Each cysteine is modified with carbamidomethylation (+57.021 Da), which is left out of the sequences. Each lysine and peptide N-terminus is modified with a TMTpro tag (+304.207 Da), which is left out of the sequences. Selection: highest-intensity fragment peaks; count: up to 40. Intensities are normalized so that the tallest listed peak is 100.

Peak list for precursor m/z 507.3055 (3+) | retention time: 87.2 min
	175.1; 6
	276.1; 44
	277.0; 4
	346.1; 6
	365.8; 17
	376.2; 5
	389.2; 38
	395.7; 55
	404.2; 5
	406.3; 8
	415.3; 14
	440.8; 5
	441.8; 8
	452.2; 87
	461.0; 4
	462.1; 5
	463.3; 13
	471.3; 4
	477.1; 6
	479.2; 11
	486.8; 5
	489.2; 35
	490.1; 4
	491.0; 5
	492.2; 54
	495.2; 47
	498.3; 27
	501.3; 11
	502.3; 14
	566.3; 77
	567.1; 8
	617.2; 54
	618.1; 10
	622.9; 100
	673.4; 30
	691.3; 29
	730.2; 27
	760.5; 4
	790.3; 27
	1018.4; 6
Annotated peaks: 175.1 [y_1 +R] | 276.1 [y_2 +T] | 389.2 [y_3 +L] | 502.3 [y_4 +I] | 617.2 [y_5 +D] | 730.2 [y_6 +L] | 365.8 [y_6++] | 415.3 [y_7++ +V] | 404.2 [b_1 +V] | 691.3 [b_4 +TGE] | 790.3 [b_5 +V] | 395.7 [b_5++] | 452.2 [b_6++ +L] | 1018.4 [b_7 +D] | 566.3 [b_8++ +I] | 622.9 [b_9++ +L] | 406.3 [y_7-H2O++] | 376.2 [a_1] | 477.1 [a_2] | 673.4 [b_10++ or b_4-H2O] | 618.1 [y_5 isotope]
Possible peptides:
1. VTGEVLDILTR, probability 99%
Modified residues: only the fixed ones
Protein's organism: Homo sapiens
Residues the ladder does not order: T2-E4

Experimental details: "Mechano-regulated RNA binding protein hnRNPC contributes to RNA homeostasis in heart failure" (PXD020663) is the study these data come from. Sample origin: Homo sapiens. The protein sample was treated with trypsin for digestion. Instrument: Orbitrap Fusion Lumos (fragmentation by CID). Low-resolution MS/MS; allow 0.5 m/z on fragment masses.